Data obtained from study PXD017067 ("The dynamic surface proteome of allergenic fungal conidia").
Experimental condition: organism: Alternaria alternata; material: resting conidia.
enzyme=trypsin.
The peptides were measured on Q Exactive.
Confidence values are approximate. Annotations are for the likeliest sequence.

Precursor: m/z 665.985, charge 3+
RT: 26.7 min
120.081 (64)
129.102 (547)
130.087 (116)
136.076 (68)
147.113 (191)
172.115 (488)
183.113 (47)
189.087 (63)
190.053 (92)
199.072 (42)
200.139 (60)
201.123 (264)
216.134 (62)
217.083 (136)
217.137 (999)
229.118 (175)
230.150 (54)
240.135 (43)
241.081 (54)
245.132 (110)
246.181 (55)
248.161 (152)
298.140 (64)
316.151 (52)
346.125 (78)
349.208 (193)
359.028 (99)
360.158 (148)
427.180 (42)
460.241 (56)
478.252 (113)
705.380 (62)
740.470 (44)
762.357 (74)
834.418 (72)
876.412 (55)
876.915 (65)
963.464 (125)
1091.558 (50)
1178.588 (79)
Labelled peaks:
147.113: y1+ +K
248.161: y2+ +T
349.208: y3+ +T
478.252: y4+ +E
705.380: y6+ +NI
834.418: y7+ +E
963.464: y8+ +E
1091.558: y9+ +K
1178.588: y10+ +S
762.357: y13++ +SEE
876.412: y15++ +DL
245.132: b2+ +MI
360.158: b3+ +D
129.102: y1-H2O+
130.087: y1-NH3+
230.150: y2-H2O+
460.241: y4-H2O+
217.137: a2+
183.113: internal-LS-H2O
189.087: internal-SE-CO
199.072: internal-SE-H2O
201.123: internal-LS
216.134: internal-SK
217.083: internal-SE
229.118: internal-ID
298.140: internal-DLS-H2O
316.151: internal-DLS
346.125: internal-SEE
876.915: y15++ 13C
Best hit: MIDLSEESKEENIETTK (almost certain, 99%)
Mods: none; Chemical formula: C82H138N20O35S; Share of listed intensity explained: 79%; Bonds covered: 12 of 16; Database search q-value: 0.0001